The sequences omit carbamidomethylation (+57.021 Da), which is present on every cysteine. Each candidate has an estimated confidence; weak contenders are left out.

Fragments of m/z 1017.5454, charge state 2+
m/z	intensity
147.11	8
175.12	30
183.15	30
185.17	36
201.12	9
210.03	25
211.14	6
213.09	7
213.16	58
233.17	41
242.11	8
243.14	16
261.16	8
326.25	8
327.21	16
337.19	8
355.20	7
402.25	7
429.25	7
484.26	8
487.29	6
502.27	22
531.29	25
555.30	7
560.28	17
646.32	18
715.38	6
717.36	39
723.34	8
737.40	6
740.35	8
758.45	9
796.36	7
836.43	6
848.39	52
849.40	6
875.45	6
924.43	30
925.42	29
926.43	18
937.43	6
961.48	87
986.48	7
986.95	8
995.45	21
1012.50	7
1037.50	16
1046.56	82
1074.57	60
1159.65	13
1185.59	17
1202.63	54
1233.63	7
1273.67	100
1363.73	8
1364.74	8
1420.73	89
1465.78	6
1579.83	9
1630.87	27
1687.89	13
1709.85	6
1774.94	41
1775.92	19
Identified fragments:
147.11  y1 +K
560.28  y4 +YSY
723.34  y5 +Y
836.43  y6 +L
1046.56  y8 +PI
1159.65  y9 +I
1363.73  y11 +GF
1579.83  y13 +DT
213.16  b2 +IV
326.25  b3 +L
875.45  b8
185.17  a2
1364.74  y11 13C
Best candidate: IVLEDTGFIPILYYSYK
ID confidence: very high, 99%
Calculated monoisotopic mass: 2033.0761 Da
Error: +0.1 ppm
Bond coverage: 10 of 16
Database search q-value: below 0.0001
Neutral mass: 2033.076 Da

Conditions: Digestion protease: trypsin. MS instrument: Q Exactive.